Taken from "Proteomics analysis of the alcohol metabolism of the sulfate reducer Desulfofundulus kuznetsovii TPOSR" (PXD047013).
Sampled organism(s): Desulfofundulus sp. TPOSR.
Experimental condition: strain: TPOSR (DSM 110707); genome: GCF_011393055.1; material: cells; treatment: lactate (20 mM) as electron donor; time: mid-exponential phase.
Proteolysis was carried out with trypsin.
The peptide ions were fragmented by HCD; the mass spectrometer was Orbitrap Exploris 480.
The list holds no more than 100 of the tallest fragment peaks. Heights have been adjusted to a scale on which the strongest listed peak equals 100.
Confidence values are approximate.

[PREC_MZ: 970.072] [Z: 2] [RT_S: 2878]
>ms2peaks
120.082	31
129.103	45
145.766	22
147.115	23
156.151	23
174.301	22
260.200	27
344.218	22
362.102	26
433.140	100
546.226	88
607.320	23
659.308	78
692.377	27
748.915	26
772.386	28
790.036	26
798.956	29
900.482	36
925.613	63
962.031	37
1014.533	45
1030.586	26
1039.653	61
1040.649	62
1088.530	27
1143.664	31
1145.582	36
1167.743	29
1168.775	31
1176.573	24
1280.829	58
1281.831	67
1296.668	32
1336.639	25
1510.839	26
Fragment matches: 147.115 y1 +K; 260.200 y2 +L; 925.613 y9; 1039.653 y10 +N; 1167.743 y11 +K; 1280.829 y12 +L; 362.102 b3 +DMD; 433.140 b4 +A; 546.226 b5 +L; 659.308 b6 +I; 772.386 b7 +L; 900.482 b8 +K; 1014.533 b9 +N; 129.103 y1-H2O; 1040.649 y10 iso1; 1281.831 y12 iso1
Likeliest peptide: DMDALILKNPSIALALLK, almost certain, 99%
Molecular formula: C88H155N21O25S; Theoretical neutral mass: 1938.1224 Da; Bond coverage: 9 of 17; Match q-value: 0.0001